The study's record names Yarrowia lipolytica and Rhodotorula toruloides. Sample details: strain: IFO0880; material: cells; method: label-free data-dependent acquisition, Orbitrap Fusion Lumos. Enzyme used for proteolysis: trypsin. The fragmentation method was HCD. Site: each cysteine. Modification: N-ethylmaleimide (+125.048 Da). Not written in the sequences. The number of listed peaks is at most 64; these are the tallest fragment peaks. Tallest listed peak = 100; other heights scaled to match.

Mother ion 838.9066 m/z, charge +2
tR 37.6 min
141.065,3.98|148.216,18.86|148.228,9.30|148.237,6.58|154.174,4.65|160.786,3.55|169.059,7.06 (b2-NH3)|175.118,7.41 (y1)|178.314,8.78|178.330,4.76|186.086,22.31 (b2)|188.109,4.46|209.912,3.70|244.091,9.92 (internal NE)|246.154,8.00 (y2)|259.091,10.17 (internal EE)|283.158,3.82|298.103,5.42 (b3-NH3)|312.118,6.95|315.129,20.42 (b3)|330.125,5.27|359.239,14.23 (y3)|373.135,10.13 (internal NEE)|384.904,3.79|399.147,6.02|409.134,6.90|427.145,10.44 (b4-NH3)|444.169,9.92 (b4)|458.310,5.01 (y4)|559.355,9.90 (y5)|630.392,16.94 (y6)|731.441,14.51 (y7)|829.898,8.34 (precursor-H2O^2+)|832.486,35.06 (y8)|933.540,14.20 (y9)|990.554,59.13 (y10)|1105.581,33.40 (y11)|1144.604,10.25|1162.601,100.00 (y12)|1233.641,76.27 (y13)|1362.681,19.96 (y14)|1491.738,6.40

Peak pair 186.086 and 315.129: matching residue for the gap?
With a residue mass of 129.043, glutamate (E) matches the gap of 129.043.

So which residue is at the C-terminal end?
Residue: arginine (R).

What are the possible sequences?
{"ANEEAGDGTTTATVLAR": "99%"}

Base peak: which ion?
What appears at m/z 1162.601 is y12, namely the last 12 residues (GDGTTTATVLAR), charge 1+.